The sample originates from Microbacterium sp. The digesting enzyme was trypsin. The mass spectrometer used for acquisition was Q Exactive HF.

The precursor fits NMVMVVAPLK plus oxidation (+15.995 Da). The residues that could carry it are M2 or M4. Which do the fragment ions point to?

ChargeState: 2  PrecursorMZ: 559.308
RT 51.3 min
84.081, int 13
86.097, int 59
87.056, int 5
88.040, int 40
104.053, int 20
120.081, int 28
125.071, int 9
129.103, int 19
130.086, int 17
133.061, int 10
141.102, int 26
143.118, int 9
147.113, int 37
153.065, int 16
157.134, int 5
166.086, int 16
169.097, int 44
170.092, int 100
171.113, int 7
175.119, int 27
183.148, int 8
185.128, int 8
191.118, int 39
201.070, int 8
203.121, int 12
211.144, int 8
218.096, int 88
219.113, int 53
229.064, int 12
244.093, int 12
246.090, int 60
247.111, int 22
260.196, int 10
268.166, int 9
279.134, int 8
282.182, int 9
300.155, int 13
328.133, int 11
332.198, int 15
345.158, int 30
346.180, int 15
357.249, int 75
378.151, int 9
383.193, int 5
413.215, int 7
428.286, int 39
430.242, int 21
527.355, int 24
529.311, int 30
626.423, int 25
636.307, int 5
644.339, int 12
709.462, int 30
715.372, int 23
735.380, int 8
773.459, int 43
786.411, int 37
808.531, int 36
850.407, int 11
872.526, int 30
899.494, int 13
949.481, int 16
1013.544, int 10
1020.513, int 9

Ion(s) b_2 at 246.090, b_3 at 345.158 and y_7 at 773.459: match for M4, no match for M2. Site assignment: M4 (NMVM(+15.99)VVAPLK).

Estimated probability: 99%
Assignments: y_1 147.113, y_2 260.196, y_3 357.249, y_4 428.286, y_5 527.355, y_6 626.423, y_7 773.459, y_8 872.526, b_2 246.090, b_3 345.158, y_1-H2O 129.103, y_1-NH3 130.086, y_7-CH4SO 709.462, y_8-CH4SO 808.531, b_2-NH3 229.064, b_3-NH3 328.133, a_1 87.056, a_2 218.096, internal VAP 268.166, internal APL 282.182, internal VM(+15.99)V 346.180, internal MVM(+15.99) 378.151, imm(K-NH3) 84.081, imm(L/I) 86.097, imm(M) 104.053